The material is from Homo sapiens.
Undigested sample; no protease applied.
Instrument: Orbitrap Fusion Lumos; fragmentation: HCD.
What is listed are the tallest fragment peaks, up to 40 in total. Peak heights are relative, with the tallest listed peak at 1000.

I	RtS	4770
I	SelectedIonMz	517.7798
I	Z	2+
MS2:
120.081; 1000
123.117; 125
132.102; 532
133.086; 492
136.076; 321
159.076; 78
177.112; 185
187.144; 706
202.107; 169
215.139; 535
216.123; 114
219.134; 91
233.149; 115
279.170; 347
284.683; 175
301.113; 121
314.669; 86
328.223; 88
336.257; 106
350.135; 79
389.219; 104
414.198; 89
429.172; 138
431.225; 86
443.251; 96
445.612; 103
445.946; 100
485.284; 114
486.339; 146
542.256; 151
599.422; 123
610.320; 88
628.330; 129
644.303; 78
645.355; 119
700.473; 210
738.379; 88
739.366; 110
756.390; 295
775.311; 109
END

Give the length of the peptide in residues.
9 residues long.

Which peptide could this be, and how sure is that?
TLIDGQQFL (prob. 0.99)

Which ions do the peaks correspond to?
120.08	F immonium
132.10	y1
187.14	a2
215.14	b2
279.17	y2
301.11	internal-DGQ
328.22	b3
389.22	y3-H2O
414.20	internal-IDGQ
429.17	internal-DGQQ
443.25	b4
610.32	b6-H2O
628.33	b6
738.38	b7-H2O
739.37	b7-NH3
756.39	b7

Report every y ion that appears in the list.
y1 and y2.

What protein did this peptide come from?
Exocyst complex component 3-like protein (EXOC3L1, Q86VI1), residues 152 to 160.

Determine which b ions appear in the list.
b2, b3, b4, b6 and b7.